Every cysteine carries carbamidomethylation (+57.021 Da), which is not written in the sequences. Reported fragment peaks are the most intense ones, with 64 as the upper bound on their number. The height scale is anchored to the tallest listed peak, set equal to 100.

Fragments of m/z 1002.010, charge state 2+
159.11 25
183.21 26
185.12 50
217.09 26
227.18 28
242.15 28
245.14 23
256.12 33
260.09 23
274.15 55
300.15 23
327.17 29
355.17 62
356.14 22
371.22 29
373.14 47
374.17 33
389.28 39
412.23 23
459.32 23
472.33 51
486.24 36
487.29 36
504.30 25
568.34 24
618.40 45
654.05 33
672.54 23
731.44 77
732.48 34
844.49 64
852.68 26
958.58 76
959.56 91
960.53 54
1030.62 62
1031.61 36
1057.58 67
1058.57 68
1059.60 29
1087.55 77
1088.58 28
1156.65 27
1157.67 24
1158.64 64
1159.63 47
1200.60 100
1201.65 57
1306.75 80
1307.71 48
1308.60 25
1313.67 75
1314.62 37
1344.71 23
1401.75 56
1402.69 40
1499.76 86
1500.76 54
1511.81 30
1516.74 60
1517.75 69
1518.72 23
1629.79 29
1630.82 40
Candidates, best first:
1. TASMLWLLQQEMVTWR[Label:13C(6)15N(4)] | very high, 98%
Formula: C84[13C]6H141N19[15N]4O24S2
Calculated monoisotopic mass: 2002.0044 Da
Intensity explained: 35%
Bond coverage: 9 of 15
Taxon: Homo sapiens
Neutral mass: 2002.005 Da
Residues whose order the peaks leave open: T1-S3, M4-L5, Q10-V13
Annotated peaks: 159.11 [imm(W)]; 185.12 [y1]; 242.15 [b3-H2O]; 260.09 [b3]; 371.22 [y2]; 373.14 [b4-H2O]; 472.33 [y3]; 486.24 [b5-H2O]; 504.30 [b5]; 959.56 [y7]; 960.53 [y7 iso1]; 1087.55 [y8]; 1088.58 [y8 iso1]; 1200.60 [y9]; 1201.65 [y9 iso1]; 1313.67 [y10]; 1314.62 [y10 iso1]; 1499.76 [y11]; 1500.76 [y11 iso1]

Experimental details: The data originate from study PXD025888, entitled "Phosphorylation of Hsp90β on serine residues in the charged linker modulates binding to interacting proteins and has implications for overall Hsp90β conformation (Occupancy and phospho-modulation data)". Sample organism: Homo sapiens. Spectra were acquired on Orbitrap Fusion. Fragment masses are of low resolution, good to about 0.5 m/z.